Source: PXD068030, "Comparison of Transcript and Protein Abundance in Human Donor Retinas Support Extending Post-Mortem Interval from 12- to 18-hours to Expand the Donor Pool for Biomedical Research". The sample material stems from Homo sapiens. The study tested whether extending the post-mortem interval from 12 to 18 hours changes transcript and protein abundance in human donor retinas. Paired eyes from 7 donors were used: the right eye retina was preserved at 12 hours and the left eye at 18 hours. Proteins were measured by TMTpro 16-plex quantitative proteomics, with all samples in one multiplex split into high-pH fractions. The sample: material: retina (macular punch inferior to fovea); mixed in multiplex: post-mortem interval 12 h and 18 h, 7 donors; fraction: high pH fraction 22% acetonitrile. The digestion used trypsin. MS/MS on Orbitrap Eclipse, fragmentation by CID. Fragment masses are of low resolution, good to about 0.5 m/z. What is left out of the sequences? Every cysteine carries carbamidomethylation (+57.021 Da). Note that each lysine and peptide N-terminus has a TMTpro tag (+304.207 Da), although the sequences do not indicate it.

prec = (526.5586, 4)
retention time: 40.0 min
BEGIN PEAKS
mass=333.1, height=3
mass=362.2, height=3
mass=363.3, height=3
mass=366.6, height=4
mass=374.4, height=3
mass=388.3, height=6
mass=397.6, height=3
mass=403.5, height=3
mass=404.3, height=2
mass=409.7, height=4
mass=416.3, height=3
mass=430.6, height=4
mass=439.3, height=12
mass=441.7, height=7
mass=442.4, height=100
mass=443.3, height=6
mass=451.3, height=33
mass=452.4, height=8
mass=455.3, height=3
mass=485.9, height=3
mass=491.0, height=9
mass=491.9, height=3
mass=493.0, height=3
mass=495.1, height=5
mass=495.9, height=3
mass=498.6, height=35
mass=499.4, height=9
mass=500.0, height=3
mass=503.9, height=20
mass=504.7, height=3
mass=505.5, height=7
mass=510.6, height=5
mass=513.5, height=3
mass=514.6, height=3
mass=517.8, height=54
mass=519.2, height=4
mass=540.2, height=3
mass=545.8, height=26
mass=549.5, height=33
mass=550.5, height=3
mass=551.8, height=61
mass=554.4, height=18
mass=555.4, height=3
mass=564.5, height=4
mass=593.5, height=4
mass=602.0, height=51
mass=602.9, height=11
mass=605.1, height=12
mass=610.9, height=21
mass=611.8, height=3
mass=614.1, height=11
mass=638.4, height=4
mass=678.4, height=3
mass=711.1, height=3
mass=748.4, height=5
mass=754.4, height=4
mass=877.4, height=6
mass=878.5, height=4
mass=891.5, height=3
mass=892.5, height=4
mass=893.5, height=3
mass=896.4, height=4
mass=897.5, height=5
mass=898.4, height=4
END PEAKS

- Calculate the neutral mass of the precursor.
  It is 2102.205 Da, since (m/z − 1.00728) × 4 gives that value.

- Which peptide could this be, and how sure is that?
  1) VDDNEETIKK - high

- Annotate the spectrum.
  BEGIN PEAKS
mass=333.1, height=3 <n/a>
mass=362.2, height=3 <n/a>
mass=363.3, height=3 <n/a>
mass=366.6, height=4 <n/a>
mass=374.4, height=3 <n/a>
mass=388.3, height=6 <n/a>
mass=397.6, height=3 <n/a>
mass=403.5, height=3 <n/a>
mass=404.3, height=2 <n/a>
mass=409.7, height=4 <n/a>
mass=416.3, height=3 <n/a>
mass=430.6, height=4 <n/a>
mass=439.3, height=12 <b5++>
mass=441.7, height=7 <n/a>
mass=442.4, height=100 <y2++>
mass=443.3, height=6 <n/a>
mass=451.3, height=33 <y1>
mass=452.4, height=8 <y1 iso1>
mass=455.3, height=3 <n/a>
mass=485.9, height=3 <n/a>
mass=491.0, height=9 <y7+++>
mass=491.9, height=3 <n/a>
mass=493.0, height=3 <n/a>
mass=495.1, height=5 <n/a>
mass=495.9, height=3 <n/a>
mass=498.6, height=35 <n/a>
mass=499.4, height=9 <n/a>
mass=500.0, height=3 <n/a>
mass=503.9, height=20 <b6++>
mass=504.7, height=3 <n/a>
mass=505.5, height=7 <n/a>
mass=510.6, height=5 <n/a>
mass=513.5, height=3 <n/a>
mass=514.6, height=3 <n/a>
mass=517.8, height=54 <n/a>
mass=519.2, height=4 <n/a>
mass=540.2, height=3 <n/a>
mass=545.8, height=26 <n/a>
mass=549.5, height=33 <y4++>
mass=550.5, height=3 <n/a>
mass=551.8, height=61 <n/a>
mass=554.4, height=18 <b7++>
mass=555.4, height=3 <n/a>
mass=564.5, height=4 <n/a>
mass=593.5, height=4 <n/a>
mass=602.0, height=51 <b8-H2O++>
mass=602.9, height=11 <n/a>
mass=605.1, height=12 <y5-H2O++>
mass=610.9, height=21 <b8++>
mass=611.8, height=3 <n/a>
mass=614.1, height=11 <y5++>
mass=638.4, height=4 <n/a>
mass=678.4, height=3 <n/a>
mass=711.1, height=3 <n/a>
mass=748.4, height=5 <b4>
mass=754.4, height=4 <n/a>
mass=877.4, height=6 <b5>
mass=878.5, height=4 <b5 iso1>
mass=891.5, height=3 <n/a>
mass=892.5, height=4 <n/a>
mass=893.5, height=3 <n/a>
mass=896.4, height=4 <n/a>
mass=897.5, height=5 <n/a>
mass=898.4, height=4 <n/a>
END PEAKS